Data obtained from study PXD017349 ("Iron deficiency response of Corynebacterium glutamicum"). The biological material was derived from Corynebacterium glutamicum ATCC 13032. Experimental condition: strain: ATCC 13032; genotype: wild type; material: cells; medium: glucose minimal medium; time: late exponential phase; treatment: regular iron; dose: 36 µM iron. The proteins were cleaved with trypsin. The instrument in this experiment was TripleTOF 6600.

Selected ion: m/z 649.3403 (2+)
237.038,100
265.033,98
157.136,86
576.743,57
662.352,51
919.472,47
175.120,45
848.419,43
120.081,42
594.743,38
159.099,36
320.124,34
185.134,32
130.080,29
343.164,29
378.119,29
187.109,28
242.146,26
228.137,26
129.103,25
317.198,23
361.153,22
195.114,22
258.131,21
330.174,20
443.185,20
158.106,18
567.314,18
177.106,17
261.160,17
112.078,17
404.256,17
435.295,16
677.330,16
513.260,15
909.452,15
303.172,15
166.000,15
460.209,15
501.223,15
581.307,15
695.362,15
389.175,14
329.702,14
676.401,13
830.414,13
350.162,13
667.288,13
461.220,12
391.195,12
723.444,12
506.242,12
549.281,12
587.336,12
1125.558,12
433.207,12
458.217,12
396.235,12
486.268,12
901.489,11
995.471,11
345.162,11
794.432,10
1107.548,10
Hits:
1. ALGFDVQYSVAK (prob. 0.90)
Modified residues: none; Elemental formula: C60H92N14O18; Backbone bonds with an ion: 6 of 11; From protein: Large ribosomal subunit protein uL10 (rplJ, Q8NT29); Position in protein: 42-53; Taxon: Corynebacterium glutamicum; Observed mass: 1296.666 Da; Residues whose order the peaks leave open: A1-G3, S9-K12
Fragment annotation: 157.14 is a2; 120.08 is Imm-F; 242.15 is b3; 567.31 is y5; 404.26 is y4; 909.45 is y8; 695.36 is y6; 794.43 is y7